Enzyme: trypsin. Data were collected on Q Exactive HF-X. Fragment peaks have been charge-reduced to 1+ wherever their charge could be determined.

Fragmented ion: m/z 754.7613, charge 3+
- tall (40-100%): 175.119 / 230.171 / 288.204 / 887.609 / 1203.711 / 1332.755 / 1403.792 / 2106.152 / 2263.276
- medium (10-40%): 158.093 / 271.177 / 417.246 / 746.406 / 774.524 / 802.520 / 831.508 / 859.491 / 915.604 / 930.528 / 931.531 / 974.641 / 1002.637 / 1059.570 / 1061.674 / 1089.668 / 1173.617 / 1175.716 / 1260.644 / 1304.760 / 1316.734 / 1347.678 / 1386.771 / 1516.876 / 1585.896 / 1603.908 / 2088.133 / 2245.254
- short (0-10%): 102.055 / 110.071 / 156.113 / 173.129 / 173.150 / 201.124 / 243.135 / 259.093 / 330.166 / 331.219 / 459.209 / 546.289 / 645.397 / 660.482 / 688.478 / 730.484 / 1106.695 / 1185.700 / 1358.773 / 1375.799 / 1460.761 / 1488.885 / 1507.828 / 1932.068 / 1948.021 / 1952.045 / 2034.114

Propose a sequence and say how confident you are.
(+229.16)-TK(+229.16)NLSSNEAISLEEIR, probability 99%

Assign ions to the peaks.
- 175.119: y1
- 288.204: y2
- 417.246: y3
- 546.289: y4
- 746.406: y6
- 859.491: y7
- 930.528: y8
- 1059.570: y9
- 1173.617: y10
- 1260.644: y11
- 1347.678: y12
- 1460.761: y13
- 1932.068: y15
- 331.219: b1
- 688.478: b2
- 802.520: b3
- 915.604: b4
- 1002.637: b5
- 1089.668: b6
- 1203.711: b7
- 1332.755: b8
- 1403.792: b9
- 1516.876: b10
- 1603.908: b11
- 158.093: y1-NH3
- 271.177: y2-NH3
- 1185.700: b7-H2O
- 1386.771: b9-NH3
- 1585.896: b11-H2O
- 660.482: a2
- 774.524: a3
- 887.609: a4
- 974.641: a5
- 1061.674: a6
- 1175.716: a7
- 1304.760: a8
- 1375.799: a9
- 1488.885: a10
- 173.129: int. LS-CO
- 201.124: int. LS
- 243.135: int. LE
- 259.093: int. EE
- 330.166: int. SLE
- 459.209: int. SLEE
- 102.055: E immonium
- 230.171: tag ion

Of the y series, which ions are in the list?
y1, y2, y3, y4, y6, y7, y8, y9, y10, y11, y12, y13 and y15.

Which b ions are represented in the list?
b1, b2, b3, b4, b5, b6, b7, b8, b9, b10 and b11.

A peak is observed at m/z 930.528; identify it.
mz=930.528; ion=y8; description=the last 8 residues (AISLEEIR), charge 1+